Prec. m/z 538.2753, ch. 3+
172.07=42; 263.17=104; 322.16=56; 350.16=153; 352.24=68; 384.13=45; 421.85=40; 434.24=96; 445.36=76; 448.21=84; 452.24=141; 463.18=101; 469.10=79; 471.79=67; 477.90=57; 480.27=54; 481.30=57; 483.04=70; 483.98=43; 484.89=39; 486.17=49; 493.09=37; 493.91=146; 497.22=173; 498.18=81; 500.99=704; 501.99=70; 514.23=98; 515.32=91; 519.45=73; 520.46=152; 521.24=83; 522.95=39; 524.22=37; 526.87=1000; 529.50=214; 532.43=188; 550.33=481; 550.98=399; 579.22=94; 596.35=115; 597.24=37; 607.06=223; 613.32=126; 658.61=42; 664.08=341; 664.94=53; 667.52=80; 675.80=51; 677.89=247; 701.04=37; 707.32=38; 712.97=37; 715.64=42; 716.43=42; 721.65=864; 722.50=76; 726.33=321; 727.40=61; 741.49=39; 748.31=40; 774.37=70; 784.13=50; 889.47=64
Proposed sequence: GNDNIVGTHGKVASPF
Certainty: very high, 99%
Error: +2.2 ppm; Share of listed intensity explained: 40%; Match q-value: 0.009; Organism: Homo sapiens; Order not shown by the fragments: G1-N2, G7-A13, P15-F16
Matched peaks: b2 = 172.07, y2 = 263.17, y3 = 350.16, b4-17 = 384.13, b5-17 = 497.22, y10(2+) = 500.99, b5 = 514.23, precursor-18(3+) = 532.43, y11(2+) = 550.33, y12(2+) = 607.06, b6 = 613.32, y13(2+) = 664.08, y14(2+) = 721.65

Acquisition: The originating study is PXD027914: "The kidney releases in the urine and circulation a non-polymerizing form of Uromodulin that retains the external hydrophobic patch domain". Species: Homo sapiens. Protease used: chymotrypsin. Method used for fragmentation: CID. Fragments were measured at unit resolution, so match them within 0.5 m/z.